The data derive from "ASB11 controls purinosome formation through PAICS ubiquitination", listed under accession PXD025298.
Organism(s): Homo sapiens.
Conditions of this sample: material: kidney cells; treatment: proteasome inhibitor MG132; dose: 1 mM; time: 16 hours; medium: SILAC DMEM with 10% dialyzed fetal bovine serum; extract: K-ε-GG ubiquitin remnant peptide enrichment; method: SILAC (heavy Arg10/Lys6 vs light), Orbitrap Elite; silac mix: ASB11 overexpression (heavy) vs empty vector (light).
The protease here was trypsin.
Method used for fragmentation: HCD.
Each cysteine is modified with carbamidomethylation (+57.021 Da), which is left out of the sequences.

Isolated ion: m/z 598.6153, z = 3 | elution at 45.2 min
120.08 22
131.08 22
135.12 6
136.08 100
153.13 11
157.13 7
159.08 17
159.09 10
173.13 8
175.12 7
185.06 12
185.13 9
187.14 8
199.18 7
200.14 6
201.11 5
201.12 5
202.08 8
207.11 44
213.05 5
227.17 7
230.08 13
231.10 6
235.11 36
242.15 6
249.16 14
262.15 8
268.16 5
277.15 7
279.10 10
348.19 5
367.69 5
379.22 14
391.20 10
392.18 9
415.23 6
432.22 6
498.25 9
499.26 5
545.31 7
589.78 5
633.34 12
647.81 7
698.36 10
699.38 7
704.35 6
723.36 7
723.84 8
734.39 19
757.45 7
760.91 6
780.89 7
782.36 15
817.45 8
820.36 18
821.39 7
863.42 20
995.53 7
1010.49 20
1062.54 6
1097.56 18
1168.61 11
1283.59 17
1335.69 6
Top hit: YALYDASFETK(gg)ESR
How sure: secure
PTMs: a diglycine remnant of ubiquitin on K11 | Molecular formula: C79H116N20O28 | Monoisotopic mass: 1792.8268 Da | Precursor error: -1.5 ppm | Bond coverage: 10 of 13 | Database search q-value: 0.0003 | Protein's organism: Homo sapiens
Peak annotations: {"imm. F": 120.08, "internal AS-CO": 131.08, "imm. Y": 136.08, "internal AL-CO": 157.13, "internal AS": 159.08, "y1+": 175.12, "internal AL": 185.13, "a2+": 207.11, "internal ET": 231.10, "b2+": 235.11, "internal LY-CO": 249.16, "y2+": 262.15, "internal LY": 277.15, "internal YD": 279.10, "b3+": 348.19, "y5++": 367.69, "y3+": 391.20, "internal LYD": 392.18, "y6++": 432.22, "y4+": 633.34, "y11++": 723.84, "y5+": 734.39, "y6+": 863.42, "y7+": 1010.49, "y10+": 1283.59}